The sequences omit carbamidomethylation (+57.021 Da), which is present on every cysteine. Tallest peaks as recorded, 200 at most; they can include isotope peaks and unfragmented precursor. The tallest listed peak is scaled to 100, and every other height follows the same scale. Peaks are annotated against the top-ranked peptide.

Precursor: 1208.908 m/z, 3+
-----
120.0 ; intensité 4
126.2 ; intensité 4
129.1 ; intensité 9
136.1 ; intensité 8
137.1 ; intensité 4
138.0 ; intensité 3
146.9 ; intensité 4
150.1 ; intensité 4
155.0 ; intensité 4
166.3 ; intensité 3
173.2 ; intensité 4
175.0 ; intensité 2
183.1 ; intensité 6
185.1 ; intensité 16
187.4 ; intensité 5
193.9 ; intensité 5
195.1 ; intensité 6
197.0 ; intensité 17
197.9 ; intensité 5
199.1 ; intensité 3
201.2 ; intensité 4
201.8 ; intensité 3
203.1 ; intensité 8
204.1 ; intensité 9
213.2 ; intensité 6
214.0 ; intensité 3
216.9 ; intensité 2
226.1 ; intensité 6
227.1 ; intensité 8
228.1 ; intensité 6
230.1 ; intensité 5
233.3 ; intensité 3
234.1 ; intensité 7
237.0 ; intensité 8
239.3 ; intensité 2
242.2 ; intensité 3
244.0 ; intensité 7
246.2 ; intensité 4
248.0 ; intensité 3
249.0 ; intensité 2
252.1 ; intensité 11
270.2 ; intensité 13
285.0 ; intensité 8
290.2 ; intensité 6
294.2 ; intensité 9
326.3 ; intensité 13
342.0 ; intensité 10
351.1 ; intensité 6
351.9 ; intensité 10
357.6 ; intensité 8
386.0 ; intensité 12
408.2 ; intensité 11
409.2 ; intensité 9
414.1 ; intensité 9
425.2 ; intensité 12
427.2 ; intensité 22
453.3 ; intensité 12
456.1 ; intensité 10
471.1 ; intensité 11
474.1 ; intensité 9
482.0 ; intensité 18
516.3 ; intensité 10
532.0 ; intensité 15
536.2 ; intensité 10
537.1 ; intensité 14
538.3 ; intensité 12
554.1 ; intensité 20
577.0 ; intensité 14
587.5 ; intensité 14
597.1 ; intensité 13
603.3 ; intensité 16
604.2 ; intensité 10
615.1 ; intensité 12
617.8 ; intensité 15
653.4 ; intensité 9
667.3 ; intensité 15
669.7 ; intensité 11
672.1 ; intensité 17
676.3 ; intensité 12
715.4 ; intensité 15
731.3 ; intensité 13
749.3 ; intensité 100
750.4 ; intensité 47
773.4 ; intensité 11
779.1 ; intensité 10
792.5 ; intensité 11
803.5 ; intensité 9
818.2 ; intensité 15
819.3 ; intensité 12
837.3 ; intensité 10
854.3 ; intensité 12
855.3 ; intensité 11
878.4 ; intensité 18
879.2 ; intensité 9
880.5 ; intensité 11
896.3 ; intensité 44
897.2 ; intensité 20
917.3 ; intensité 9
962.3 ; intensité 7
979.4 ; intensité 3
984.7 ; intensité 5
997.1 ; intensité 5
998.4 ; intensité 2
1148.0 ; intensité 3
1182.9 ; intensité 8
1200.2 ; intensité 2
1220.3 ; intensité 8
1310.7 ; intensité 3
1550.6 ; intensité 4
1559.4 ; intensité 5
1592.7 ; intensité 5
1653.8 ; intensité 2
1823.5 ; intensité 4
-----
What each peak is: 146.9 [y1 +K], 294.2 [y2 +F], 408.2 [y3 +N], 537.1 [y4 +E], 749.3 [y6 +PD], 896.3 [y7 +F], 880.5 [y16 2+], 213.2 [b2 +VI], 456.1 [b4 +KD], 603.3 [b5 +F], 667.3 [b12 2+], 1592.7 [b15 +TTG], 854.3 [b16 2+ +D], 129.1 [y1-H2O], 731.3 [y6-H2O], 878.4 [y7-H2O], 979.4 [y8-H2O], 195.1 [b2-H2O], 185.1 [a2], 120.0 [imm F], 136.1 [imm Y], 897.2 [y7 isotope]
Hits:
* VIKDFM(ox)IQGGDITTGDGTGGVSIYGETFPDENFK [99%]
Molecular formula: C160H242N38O56S; Theoretical neutral mass: 3623.6978 Da; Explained intensity: 31%; Cleavages seen: 13 of 33; Neutral mass: 3623.702 Da; Residues the ladder does not order: V1-I2, K3-D4, M6-I12, T13-G15, G17-T18, G19-T27, P29-D30

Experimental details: Digested with trypsin. The spectra were recorded on Orbitrap Fusion Lumos. Fragments were measured at unit resolution, so match them within 0.5 m/z.